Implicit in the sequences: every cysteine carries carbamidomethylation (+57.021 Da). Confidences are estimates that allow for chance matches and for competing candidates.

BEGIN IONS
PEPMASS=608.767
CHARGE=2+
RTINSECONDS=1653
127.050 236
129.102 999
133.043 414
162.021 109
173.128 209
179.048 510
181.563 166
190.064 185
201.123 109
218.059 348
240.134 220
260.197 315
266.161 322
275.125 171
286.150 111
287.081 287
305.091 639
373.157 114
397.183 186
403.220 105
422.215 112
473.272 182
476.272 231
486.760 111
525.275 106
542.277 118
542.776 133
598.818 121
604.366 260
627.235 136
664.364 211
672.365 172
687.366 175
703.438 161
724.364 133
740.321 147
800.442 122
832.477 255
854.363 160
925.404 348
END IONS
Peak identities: 133.043 Imm-C(cam) | 179.048 y1 | 627.235 b6 | 740.321 b7 | 854.363 b8 | 925.404 b9
Likeliest peptide: TGHESDINAIC
Posterior probability: 0.90
Modified residues: only the fixed ones
Chemical formula: C48H77N15O20S
Monoisotopic mass: 1215.5190 Da
Backbone bonds with an ion: 5 of 10
Measured neutral mass: 1215.519 Da
Cleavage: one end was not made by the enzyme
Order taken from the database: T1-D6

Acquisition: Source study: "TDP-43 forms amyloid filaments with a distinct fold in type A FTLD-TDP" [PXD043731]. The biological material was derived from Homo sapiens. Proteolysis was carried out with chymotrypsin. The instrument in this experiment was Orbitrap Eclipse; ions were fragmented by HCD.